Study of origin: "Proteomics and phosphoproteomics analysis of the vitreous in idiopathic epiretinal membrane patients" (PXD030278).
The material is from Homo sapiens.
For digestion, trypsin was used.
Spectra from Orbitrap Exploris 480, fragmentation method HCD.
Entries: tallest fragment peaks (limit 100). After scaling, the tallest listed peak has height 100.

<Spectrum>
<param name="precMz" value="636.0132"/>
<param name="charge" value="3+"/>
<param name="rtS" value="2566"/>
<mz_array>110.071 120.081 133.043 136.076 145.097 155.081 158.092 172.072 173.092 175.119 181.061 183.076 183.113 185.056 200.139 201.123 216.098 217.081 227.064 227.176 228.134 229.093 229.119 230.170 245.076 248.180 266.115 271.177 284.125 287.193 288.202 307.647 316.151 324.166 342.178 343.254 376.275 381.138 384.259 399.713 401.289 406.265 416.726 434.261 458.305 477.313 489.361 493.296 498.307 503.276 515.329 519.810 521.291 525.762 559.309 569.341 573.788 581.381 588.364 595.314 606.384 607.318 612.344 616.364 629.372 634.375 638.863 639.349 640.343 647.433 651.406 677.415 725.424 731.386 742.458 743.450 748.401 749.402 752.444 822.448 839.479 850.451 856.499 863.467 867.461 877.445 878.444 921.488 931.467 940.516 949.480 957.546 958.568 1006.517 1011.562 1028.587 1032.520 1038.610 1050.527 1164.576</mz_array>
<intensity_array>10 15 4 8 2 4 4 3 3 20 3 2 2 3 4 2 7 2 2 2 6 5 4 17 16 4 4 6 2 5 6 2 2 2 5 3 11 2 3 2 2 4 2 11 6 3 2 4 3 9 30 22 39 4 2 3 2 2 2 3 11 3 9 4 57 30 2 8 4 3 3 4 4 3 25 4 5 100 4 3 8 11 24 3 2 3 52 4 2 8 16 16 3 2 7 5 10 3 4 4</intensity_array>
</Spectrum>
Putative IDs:
#1 (+229.16)-GFSLDEATNLNGGLLR (99%)
Mods: a TMT 6/10/11-plex tag on the N-terminus | Molecular formula: C80[13C]4H137N22[15N]O27 | Mass error: +1.0 ppm | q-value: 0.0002 | Organism: Homo sapiens | Order not fixed by the main ion series: none
Peak assignments:
120.081 → imm. F
145.097 → AT-CO internal
155.081 → AT-H2O internal
158.092 → y1-NH3+
172.072 → NG internal
173.092 → AT internal
175.119 → y1+
183.113 → SL-H2O internal
200.139 → NL-CO internal
201.123 → SL internal
216.098 → TN internal
217.081 → DE-CO internal
227.064 → DE-H2O internal
227.176 → LL internal
228.134 → NL internal
229.093 → NGG internal
229.119 → LD internal
230.170 → cleaved tag
245.076 → DE internal
271.177 → y2-NH3+
287.193 → b1+
288.202 → y2+
316.151 → SLD internal
342.178 → NLN internal
384.259 → y3-NH3+
401.289 → y3+
406.265 → a2+
434.261 → b2+
458.305 → y4+
493.296 → a3+
498.307 → y5-NH3+
503.276 → b3-H2O+
515.329 → y5+
521.291 → b3+
606.384 → a4+
612.344 → y6-NH3+
616.364 → b4-H2O+
629.372 → y6+
634.375 → b4+
725.424 → y7-NH3+
731.386 → b5-H2O+
742.458 → y7+
749.402 → b5+
839.479 → y8-NH3+
850.451 → a6+
856.499 → y8+
878.444 → b6+
921.488 → a7+
931.467 → b7-H2O+
940.516 → y9-NH3+
949.480 → b7+
957.546 → y9+
1011.562 → y10-NH3+
1028.587 → y10+
1032.520 → b8-H2O+
1050.527 → b8+
1164.576 → b9+